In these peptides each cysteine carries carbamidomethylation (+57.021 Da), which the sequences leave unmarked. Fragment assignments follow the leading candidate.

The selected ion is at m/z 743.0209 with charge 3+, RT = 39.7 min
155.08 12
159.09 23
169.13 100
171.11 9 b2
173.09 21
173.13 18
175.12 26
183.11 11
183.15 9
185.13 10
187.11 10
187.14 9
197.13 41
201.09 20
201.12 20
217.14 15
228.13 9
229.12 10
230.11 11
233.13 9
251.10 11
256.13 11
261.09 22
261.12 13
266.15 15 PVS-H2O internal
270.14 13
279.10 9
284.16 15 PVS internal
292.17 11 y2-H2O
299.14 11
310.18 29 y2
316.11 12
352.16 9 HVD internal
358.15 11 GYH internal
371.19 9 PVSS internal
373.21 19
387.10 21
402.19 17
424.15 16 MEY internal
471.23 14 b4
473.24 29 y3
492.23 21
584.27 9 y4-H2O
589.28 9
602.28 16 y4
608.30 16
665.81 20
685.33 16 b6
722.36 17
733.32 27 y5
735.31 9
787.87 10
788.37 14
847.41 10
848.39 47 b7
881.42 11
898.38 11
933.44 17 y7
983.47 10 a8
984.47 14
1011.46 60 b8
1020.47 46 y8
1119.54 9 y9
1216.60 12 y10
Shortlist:
1) LGYHVDYYPVSSLMEYYK: 99%
PTMs: none
Theoretical neutral mass: 2226.0343 Da
Measured neutral mass: 2226.041 Da

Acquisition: The enzyme used for digestion was trypsin. Mass spectrometer Q Exactive, fragmentation HCD.